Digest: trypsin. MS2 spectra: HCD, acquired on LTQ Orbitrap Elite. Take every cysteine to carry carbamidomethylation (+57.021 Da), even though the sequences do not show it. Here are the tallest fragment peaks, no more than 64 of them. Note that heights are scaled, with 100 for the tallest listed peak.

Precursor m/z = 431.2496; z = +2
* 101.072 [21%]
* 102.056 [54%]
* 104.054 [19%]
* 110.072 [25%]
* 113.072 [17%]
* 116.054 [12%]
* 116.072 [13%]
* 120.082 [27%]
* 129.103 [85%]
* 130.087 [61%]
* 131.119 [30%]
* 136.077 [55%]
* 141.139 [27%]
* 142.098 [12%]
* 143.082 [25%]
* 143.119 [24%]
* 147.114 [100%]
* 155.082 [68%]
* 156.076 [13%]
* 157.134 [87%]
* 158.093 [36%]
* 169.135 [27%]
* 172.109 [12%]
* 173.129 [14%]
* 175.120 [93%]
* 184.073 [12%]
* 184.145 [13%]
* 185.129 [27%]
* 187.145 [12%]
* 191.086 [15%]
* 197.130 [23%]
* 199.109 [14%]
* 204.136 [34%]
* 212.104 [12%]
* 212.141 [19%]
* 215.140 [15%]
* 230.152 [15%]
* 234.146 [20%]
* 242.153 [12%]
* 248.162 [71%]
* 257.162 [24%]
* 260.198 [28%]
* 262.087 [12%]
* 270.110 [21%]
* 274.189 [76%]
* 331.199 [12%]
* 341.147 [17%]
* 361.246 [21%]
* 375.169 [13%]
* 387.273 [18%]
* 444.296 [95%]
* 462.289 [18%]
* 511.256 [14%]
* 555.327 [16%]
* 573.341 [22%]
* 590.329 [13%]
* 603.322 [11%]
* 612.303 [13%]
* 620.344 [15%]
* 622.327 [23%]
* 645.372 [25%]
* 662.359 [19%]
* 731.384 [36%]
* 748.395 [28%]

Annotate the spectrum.
147.11 [y1]; 260.20 [y2]; 620.34 [y5]; 748.40 [y6]; 242.15 [b2]; 129.10 [y1-H2O]; 130.09 [y1-NH3]; 603.32 [y5-NH3]; 731.38 [y6-NH3]; 101.07 [imm(Q)]; 104.05 [imm(M)]

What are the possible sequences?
{"IQQTMLK": 0.95}